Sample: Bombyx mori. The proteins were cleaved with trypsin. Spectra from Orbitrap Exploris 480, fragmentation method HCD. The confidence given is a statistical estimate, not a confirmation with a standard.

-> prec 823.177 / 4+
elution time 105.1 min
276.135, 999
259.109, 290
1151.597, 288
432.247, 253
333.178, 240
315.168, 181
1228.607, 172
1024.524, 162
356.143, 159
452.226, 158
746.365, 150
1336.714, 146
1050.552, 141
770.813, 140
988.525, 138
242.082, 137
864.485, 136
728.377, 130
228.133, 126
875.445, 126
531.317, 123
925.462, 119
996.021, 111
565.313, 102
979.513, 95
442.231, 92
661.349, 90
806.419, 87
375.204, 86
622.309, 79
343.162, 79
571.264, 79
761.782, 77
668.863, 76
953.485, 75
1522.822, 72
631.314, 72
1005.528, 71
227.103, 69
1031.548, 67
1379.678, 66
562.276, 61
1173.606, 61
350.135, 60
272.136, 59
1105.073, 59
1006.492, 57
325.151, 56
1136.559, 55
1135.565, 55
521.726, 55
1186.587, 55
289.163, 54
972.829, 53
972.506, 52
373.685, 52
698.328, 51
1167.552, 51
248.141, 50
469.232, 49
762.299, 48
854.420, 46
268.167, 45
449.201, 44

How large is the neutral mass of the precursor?
The m/z less the proton mass (1.00728), all multiplied by 4, is 3288.679 Da.

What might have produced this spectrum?
FQVNLDVQHFAPEEISVK[Carbamidomethyl]TADGYIVVEGK (prob. 0.90)

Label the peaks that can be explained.
276.135 → b2+
259.109 → b2-NH3+
1151.597 → y11+
432.247 → y4+
333.178 → y3+
315.168 → y3-H2O+
1228.607 → b10+
356.143 → internal PEE
1336.714 → y12+
1050.552 → y10+
864.485 → y8+
228.133 → internal QV
875.445 → b15-H2O++
531.317 → y5+
996.021 → y18++
979.513 → y9+
442.231 → internal VNLD
375.204 → b3+
343.162 → internal NLD
668.863 → y12++
953.485 → b25+++
1522.822 → y14+
1005.528 → y27+++
227.103 → internal PE
1031.548 → y19++
1379.678 → b12-NH3+
1173.606 → y21++
1105.073 → y20++
972.506 → y26+++
248.141 → a2+
469.232 → internal PEEI
449.201 → internal DGYI

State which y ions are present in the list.
y3, y4, y5, y8, y9, y10, y11, y12, y14, y18, y19, y20, y21, y26 and y27.